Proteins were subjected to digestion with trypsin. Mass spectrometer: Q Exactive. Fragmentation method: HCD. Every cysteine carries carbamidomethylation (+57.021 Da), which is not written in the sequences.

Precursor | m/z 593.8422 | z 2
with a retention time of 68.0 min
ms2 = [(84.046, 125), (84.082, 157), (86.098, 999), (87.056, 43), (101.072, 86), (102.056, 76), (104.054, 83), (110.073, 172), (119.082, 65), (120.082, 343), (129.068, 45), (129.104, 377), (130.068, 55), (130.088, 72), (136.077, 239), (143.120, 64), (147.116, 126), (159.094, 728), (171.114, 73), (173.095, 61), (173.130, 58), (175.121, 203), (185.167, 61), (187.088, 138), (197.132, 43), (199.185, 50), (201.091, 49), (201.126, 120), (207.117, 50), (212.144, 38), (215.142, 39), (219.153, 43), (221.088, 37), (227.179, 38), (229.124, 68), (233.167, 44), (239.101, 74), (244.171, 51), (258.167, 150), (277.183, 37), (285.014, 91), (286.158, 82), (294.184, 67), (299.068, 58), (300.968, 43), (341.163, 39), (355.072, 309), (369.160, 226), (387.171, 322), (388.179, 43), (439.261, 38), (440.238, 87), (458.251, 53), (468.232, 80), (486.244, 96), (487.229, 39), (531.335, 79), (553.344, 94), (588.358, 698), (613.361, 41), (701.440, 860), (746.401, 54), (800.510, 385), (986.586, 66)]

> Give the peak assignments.
175.121 is y1; 531.335 is y5; 588.358 is y6; 701.440 is y7; 800.510 is y8; 986.586 is y9; 201.091 is b2; 387.171 is b3; 486.244 is b4; 369.160 is b3-H2O; 468.232 is b4-H2O; 102.056 is a1; 173.095 is a2; 143.120 is internal IG-CO; 171.114 is internal IG; 286.158 is internal WV; 84.046 is E-H2O immonium; 86.098 is L/I immonium; 159.094 is W immonium

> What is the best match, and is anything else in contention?
#1 EAWVIGSVVAR (0.99)